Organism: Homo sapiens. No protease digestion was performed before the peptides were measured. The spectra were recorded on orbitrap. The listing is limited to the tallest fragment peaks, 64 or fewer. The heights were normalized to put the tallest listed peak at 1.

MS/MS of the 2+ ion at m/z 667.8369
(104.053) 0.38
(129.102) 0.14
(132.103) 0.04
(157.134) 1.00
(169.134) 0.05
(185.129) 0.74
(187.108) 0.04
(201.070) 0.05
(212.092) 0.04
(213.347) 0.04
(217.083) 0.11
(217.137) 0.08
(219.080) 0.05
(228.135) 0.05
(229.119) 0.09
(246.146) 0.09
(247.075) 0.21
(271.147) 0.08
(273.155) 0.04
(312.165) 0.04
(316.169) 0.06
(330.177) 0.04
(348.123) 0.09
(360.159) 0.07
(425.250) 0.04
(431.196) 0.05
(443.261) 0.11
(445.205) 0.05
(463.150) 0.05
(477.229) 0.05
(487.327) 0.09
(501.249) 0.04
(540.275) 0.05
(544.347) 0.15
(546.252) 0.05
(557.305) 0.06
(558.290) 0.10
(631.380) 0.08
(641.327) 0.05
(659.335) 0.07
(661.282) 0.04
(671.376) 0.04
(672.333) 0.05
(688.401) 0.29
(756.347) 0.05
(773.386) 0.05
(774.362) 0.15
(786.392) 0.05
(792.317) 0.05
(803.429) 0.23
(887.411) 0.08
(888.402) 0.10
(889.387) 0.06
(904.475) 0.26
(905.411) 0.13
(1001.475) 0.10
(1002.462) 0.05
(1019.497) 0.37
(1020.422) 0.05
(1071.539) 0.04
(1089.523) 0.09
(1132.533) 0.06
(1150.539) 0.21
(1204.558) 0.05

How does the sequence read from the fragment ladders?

The precursor at m/z 667.8369 with charge 2+ has a neutral mass of 1333.659 Da.

The y series goes from the C-terminus, and its starting value is water plus a proton (19.018):
y1 132.103: +113.085 = L/I
y2 246.146: +114.043 = N
y4 487.327: +241.181 = tentatively K + L/I, order unknown
y5 544.347: +57.020 = G
y6 631.380: +87.033 = S
y7 688.401: +57.021 = G
y8 803.429: +115.028 = D
y9 904.475: +101.046 = T
y10 1019.497: +115.022 = D
y11 1150.539: +131.042 = M
What is left from the last y ion to MH+: 184.13 = tentatively A + L/I, order unknown

b ions in order from the N-terminus, measured from a proton (1.007):
b2 185.129: +184.122 = tentatively A + L/I, order unknown
b3 316.169: +131.040 = M
b4 431.196: +115.027 = D
b ion 1089.523: +658.327 = unidentified residues
Spacing between the final b ion and MH+ minus water: 227.13 = tentatively A + R, or L/I + N, or Q + V, order unknown

What the steps support is <gap 184.122>MDTDGSG<gap 241.181>NL; they leave the rest open. Leu and Ile weigh the same, so both are written L.

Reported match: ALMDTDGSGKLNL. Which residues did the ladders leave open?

AL accounts for the 184.122 gap (calc. 184.121).
KL accounts for the 241.181 gap (calc. 241.179).
Its calculated mass is 1333.655 Da, and the precursor gives 1333.659.

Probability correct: 99%
Fragment ions: 104.053: imm(M), 132.103: y1, 157.134: a2, 185.129: b2, 217.083: DT internal, 219.080: MD-CO internal, 228.135: y2-H2O, 229.119: y2-NH3, 246.146: y2, 247.075: MD internal, 273.155: SGK internal, 316.169: b3, 330.177: GSGK internal, 348.123: MDT internal, 360.159: LMD internal, 431.196: b4, 463.150: MDTD internal, 487.327: y4, 501.249: y10-H2O++, 544.347: y5, 631.380: y6, 671.376: y7-NH3, 688.401: y7, 803.429: y8, 904.475: y9, 1019.497: y10, 1089.523: b11, 1132.533: y11-H2O, 1150.539: y11